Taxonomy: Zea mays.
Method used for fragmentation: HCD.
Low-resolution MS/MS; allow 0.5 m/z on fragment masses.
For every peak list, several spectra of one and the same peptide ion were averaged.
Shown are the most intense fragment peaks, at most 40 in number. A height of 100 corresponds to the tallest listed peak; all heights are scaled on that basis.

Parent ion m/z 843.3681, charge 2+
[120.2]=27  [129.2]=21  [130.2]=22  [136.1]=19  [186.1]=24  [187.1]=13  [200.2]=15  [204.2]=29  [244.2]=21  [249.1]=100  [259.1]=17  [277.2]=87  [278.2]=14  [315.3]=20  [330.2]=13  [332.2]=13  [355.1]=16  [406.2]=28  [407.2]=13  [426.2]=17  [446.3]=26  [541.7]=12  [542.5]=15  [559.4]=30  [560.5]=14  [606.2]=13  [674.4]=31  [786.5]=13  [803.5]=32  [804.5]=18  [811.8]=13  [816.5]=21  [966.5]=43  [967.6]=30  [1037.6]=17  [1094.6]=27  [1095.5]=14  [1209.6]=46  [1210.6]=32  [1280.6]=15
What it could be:
1. FEEAN(deam)GAYEDLNQGK [99%]
Modifications: deamidation on N5
Calculated monoisotopic mass: 1684.7217 Da
Matched intensity: 76%
Residues whose order the peaks leave open: F1-E2, G14-K15
Peak identities: 204.2 y2; 332.2 y3; 446.3 y4; 559.4 y5; 674.4 y6; 803.5 y7; 966.5 y8; 1037.6 y9; 1094.6 y10; 1209.6 y11; 1280.6 y12; 277.2 b2; 406.2 b3; 129.2 y1-H2O; 130.2 y1-NH3; 186.1 y2-H2O; 315.3 y3-NH3; 259.1 b2-H2O; 249.1 a2; 136.1 imm(Y); 560.5 y5+i; 804.5 y7+i; 967.6 y8+i; 1095.5 y10+i; 1210.6 y11+i